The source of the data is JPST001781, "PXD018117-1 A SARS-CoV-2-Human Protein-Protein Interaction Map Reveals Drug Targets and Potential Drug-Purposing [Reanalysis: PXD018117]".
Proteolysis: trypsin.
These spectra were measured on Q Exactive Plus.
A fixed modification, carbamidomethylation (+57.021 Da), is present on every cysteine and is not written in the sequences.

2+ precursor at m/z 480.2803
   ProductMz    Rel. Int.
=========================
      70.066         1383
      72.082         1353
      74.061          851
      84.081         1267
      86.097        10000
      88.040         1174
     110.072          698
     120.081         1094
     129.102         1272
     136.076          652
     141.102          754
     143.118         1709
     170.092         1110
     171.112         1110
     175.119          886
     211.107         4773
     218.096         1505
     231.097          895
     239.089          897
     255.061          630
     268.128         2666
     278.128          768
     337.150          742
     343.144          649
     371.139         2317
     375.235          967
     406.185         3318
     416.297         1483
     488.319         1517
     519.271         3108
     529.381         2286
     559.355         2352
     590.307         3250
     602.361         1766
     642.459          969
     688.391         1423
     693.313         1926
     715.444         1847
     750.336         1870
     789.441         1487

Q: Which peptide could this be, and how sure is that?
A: AVTEASLLR - 0.99

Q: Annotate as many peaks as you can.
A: y1 = 175.119 | y4 = 488.319 | y5 = 559.355 | y6 = 688.391 | y7 = 789.441 | b2 = 171.112 | a2 = 143.118 | imm(V) = 72.082 | imm(T) = 74.061 | imm(L/I) = 86.097

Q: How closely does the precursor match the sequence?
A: The m/z should be 480.2796 in theory, so the error is +1.4 ppm.

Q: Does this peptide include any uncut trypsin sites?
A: None were missed.